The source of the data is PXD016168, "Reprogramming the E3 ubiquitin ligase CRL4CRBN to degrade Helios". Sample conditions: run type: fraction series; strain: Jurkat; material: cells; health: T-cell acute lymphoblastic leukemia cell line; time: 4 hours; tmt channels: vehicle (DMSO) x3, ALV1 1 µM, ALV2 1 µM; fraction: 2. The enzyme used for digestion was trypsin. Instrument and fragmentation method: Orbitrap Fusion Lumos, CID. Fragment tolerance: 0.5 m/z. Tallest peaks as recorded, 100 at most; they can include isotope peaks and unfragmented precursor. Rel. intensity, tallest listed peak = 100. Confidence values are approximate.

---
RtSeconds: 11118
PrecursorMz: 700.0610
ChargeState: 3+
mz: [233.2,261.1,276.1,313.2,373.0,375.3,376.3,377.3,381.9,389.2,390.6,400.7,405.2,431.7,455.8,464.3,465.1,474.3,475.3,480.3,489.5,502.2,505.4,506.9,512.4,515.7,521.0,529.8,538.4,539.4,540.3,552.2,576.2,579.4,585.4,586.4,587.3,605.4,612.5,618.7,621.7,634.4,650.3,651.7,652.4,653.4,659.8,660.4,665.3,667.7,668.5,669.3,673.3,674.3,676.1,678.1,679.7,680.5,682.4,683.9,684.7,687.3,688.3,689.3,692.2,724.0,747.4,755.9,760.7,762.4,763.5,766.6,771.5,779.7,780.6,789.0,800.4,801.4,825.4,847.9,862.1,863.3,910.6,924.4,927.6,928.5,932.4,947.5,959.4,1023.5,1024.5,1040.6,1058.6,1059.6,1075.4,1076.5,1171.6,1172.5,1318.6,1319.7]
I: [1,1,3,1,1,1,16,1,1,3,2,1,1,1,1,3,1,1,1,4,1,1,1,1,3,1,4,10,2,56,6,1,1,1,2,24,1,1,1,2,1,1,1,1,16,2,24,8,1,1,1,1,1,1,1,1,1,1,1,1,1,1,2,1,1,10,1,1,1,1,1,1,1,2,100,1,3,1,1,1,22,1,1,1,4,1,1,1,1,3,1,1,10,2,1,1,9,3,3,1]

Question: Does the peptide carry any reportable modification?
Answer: Yes, the peptide carries a TMT 6/10/11-plex tag on the N-terminus, oxidation on M1 and a TMT 6/10/11-plex tag on K13.

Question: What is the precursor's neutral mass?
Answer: First m/z − 1.00728, then × 3: 2097.161 Da.

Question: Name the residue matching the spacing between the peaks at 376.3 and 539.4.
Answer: They sit 163.1 apart, and that matches tyrosine (Y) (residue mass 163.1).

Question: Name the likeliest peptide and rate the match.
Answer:
#1 (tmt)-M(ox)LQEDPVLFQLYK(tmt) (confidence 99%)

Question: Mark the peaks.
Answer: 376.3 (y1); 377.3 (y1 iso1); 464.3 (y5++); 480.3 (b6++); 529.8 (b7++); 539.4 (y2); 540.3 (y2 iso1); 586.4 (b8++); 652.4 (y3); 653.4 (y3 iso1); 659.8 (b9++); 724.0 (b10++); 780.6 (y4 or b11++); 862.1 (b12++); 927.6 (y5); 928.5 (y5 iso1); 1058.6 (b7); 1059.6 (b7 iso1); 1171.6 (b8); 1172.5 (b8 iso1); 1318.6 (b9); 1319.7 (b9 iso1)

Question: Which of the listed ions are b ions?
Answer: b6, b7, b8, b9, b10 and b12.

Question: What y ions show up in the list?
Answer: y1, y2, y3 and y5.

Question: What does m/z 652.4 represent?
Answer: What appears at m/z 652.4 is y3, namely the last 3 residues (LYK), charge 1+.

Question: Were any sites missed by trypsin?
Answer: It has none.